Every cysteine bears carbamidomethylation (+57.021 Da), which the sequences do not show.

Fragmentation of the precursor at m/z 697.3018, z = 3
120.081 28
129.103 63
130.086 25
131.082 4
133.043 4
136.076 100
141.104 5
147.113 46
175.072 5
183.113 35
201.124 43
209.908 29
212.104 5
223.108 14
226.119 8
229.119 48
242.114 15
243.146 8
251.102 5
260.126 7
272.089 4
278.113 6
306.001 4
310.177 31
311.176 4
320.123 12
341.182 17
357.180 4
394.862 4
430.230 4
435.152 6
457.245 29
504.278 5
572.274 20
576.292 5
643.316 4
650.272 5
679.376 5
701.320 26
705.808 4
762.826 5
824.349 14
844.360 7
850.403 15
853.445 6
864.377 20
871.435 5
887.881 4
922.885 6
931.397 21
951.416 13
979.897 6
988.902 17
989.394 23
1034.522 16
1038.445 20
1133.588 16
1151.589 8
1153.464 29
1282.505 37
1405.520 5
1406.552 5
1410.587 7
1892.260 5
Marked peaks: 147.11 y1, 310.18 y2, 457.25 y3, 572.27 y4, 701.32 y5, 864.38 y6, 951.42 y7, 1038.45 y8, 1153.46 y9, 1282.51 y10, 1410.59 y11, 705.81 y11++, 762.83 y12++, 844.36 y13++, 887.88 y14++, 931.40 y15++, 129.10 y1-H2O, 130.09 y1-NH3, 922.89 y15-NH3++, 979.90 y16-NH3++, 175.07 internal SS, 223.11 internal SY-CO, 243.15 internal NK, 251.10 internal SY, 278.11 internal YN, 120.08 imm. F, 136.08 imm. Y
Interpretation: INSSYNKEDSSYEDFYK via the M+1 peak [65%]; INSSYDKEDSSYEDFYK [20%]
Observed mass: 2088.884 Da (M+1 peak)

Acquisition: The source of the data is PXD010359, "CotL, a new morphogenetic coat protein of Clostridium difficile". Source organism: Clostridioides difficile 630. Spore protein pellets in 8 M urea/100 mM NH4HCO3, sonicated, reduced (TCEP), alkylated (iodoacetamide), digested with Lys-C then trypsin, C18 desalted; nLC-1000 coupled to Q Exactive HF, DDA. The sample: strain: 630; material: spores; extract: total spore proteins, urea 8 M. Digestion was done with trypsin. Acquired on Q Exactive HF with HCD.